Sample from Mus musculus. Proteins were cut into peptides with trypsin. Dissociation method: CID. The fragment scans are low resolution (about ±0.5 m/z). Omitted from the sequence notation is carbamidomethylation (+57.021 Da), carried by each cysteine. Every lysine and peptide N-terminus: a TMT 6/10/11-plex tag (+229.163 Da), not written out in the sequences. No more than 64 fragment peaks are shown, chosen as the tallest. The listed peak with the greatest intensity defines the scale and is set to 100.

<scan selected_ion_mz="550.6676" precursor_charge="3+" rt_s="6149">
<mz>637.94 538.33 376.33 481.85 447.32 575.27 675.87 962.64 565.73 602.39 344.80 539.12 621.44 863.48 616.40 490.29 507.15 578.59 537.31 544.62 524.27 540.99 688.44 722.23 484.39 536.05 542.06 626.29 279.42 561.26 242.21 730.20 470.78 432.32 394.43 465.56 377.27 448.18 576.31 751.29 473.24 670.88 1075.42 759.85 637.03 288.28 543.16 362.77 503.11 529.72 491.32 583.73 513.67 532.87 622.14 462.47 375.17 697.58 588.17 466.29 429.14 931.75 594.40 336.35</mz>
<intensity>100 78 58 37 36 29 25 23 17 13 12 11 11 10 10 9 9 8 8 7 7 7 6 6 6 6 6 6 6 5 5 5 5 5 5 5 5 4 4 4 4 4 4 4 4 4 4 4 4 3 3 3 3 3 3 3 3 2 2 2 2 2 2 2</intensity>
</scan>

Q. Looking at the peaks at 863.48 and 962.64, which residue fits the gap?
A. The separation is 99.16, consistent with valine (V) at residue mass 99.07.

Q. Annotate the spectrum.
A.
376.33,y1
447.32,y2
575.27,y3
688.44,y4
344.80,y4(2+)
394.43,y5(2+)
863.48,b5
432.32,b5(2+)
962.64,b6
481.85,b6(2+)
538.33,b7(2+)
602.39,b8(2+)
637.94,b9(2+)
377.27,y1 M+1
448.18,y2 M+1
576.31,y3 M+1

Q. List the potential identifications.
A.
  EEYLVVIQAK (prob. 0.99)